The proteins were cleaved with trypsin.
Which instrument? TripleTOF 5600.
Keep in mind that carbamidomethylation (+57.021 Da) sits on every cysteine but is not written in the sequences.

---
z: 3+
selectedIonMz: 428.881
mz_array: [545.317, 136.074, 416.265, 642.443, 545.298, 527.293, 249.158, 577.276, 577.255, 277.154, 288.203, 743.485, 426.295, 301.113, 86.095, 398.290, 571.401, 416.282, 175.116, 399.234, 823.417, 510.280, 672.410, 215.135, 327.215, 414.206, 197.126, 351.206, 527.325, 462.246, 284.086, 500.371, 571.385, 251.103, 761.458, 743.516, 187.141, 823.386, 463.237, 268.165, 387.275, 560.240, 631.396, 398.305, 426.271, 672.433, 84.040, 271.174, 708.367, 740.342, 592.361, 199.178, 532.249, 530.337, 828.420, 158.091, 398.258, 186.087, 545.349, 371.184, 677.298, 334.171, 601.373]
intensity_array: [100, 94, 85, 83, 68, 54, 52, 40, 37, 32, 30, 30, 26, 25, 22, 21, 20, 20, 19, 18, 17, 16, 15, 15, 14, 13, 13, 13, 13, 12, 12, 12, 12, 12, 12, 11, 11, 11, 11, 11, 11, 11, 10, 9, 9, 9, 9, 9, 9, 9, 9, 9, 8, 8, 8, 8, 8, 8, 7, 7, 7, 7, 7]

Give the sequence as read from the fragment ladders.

The precursor at m/z 428.881, charge 3+, has a neutral mass of 1283.621 Da.

y ions: C-terminus first, starting mass water plus a proton (19.018):
y1 175.116: +156.098 = R
y2 288.203: +113.087 = L/I
y3 416.265: +128.062 = Q
y4 545.298: +129.033 = E
y5 708.367: +163.069 = Y
y6 823.386: +115.019 = D
Step from the last y ion to MH+: 461.24 = residues left unassigned

b series | from N-terminus | start H+ (1.007):
b2 277.154: +276.147 = possibly L/I + Y
b3 334.171: +57.017 = G
b5 577.255: +243.084 = possibly D + Q, or E + N, or G + W

From b 334.171, y 823.386 and the neutral mass: 128.08 = Q

Result: {276.147}GQDYEQLR, incomplete where a mass is shown. Mass does not tell L from I, so L stands for either.

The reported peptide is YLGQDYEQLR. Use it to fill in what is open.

276.147 = YL (calculated 276.147)
Total: 1283.615 Da calculated, 1283.621 Da from the precursor.

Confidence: 99%
Peak identities:
mz,ion
86.095,imm L/I
136.074,imm Y
158.091,y1-NH3
175.116,y1
186.087,GQ internal
249.158,a2
271.174,y2-NH3
277.154,b2
288.203,y2
301.113,GQD internal
334.171,b3
399.234,y3-NH3
416.265,y3
527.293,y4-H2O
545.298,y4
560.240,b5-NH3
577.255,b5
708.367,y5
823.386,y6